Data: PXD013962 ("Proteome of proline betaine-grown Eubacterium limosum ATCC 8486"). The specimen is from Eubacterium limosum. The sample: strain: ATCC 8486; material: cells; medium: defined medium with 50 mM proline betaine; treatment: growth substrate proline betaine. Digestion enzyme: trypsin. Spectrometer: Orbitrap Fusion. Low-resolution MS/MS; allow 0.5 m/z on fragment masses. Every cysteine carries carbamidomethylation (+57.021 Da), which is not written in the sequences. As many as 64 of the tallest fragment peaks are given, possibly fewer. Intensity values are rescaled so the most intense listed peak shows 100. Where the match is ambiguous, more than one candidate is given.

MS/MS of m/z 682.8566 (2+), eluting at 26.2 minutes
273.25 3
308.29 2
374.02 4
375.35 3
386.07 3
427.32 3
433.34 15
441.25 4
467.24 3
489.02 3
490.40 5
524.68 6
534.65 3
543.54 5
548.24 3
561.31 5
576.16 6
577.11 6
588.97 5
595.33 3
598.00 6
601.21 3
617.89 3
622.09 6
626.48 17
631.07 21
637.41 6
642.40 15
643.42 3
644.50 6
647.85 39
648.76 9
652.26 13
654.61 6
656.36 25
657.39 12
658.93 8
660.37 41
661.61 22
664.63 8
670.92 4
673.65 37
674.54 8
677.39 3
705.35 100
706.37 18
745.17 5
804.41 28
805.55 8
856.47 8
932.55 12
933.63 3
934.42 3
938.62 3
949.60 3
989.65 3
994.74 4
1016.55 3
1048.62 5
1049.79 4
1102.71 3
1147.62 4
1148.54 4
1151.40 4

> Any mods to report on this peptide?
No, none.

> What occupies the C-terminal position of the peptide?
K, lysine.

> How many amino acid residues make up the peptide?
Number of residues: 12.

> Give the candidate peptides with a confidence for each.
LGFDKVPVCMAK (99%)

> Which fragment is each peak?
705.35 (y6+) | 804.41 (y7+) | 932.55 (y8+) | 626.48 (y11++) | 433.34 (b4+) | 561.31 (b5+) | 660.37 (b6+) | 856.47 (b8+) | 1016.55 (b9+) | 1147.62 (b10+) | 642.40 (b6-H2O+) | 673.65 (p-H2O++) | 706.37 (y6+ isotope) | 805.55 (y7+ isotope) | 933.63 (y8+ isotope) | 1148.54 (b10+ isotope)

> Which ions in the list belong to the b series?
b4, b5, b6, b8, b9 and b10.

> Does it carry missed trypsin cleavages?
The sequence shows 1: after K5.

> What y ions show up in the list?
y6, y7, y8 and y11.